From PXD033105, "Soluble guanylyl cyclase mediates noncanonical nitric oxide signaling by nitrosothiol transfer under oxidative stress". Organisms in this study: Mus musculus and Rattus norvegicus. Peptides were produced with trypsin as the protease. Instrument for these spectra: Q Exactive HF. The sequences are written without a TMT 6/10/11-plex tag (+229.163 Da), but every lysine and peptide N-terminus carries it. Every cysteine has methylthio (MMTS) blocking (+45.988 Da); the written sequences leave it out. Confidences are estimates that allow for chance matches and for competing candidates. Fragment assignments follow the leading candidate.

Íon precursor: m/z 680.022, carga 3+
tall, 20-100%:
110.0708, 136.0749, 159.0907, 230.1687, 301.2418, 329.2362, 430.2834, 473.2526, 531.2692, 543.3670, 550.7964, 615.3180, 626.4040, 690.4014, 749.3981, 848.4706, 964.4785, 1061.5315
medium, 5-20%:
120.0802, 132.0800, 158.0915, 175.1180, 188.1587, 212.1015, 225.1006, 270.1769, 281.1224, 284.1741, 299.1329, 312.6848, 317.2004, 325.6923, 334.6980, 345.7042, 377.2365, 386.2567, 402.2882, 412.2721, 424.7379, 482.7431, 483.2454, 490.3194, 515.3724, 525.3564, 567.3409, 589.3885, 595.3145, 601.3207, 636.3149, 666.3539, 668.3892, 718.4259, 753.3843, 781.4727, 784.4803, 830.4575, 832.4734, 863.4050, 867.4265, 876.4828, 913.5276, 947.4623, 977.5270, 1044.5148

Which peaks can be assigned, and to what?
y(1) +R (175.1180), y(5) (595.3145), y(6) +A (666.3539), y(7) +S (753.3843), y(8) +N (867.4265), y(9) +P (964.4785), y(9)^2+ (482.7431), y(10) +P (1061.5315), y(10)^2+ (531.2692), b(1) +V (329.2362), b(2) +T (430.2834), b(3) +I (543.3670), b(4) +M(ox) (690.4014), b(5) +W (876.4828), b(6) +T (977.5270), y(1)-NH3 (158.0915), b(2)-H2O (412.2721), b(3)-H2O (525.3564), b(4)-CH4SO (626.4040), b(6)-CH4SO (913.5276), a(1) (301.2418), a(2) (402.2882), a(3) (515.3724), int(PN) (212.1015), int(PNS-H2O) (281.1224), int(PNS) (299.1329), imm. Y (136.0749), imm. W (159.0907), intact tag (230.1687), y(9)^2+ 13C (483.2454)

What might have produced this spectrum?
VTIM(ox)WTPPNSAVTGYR
Assignment confidence: confident, 99%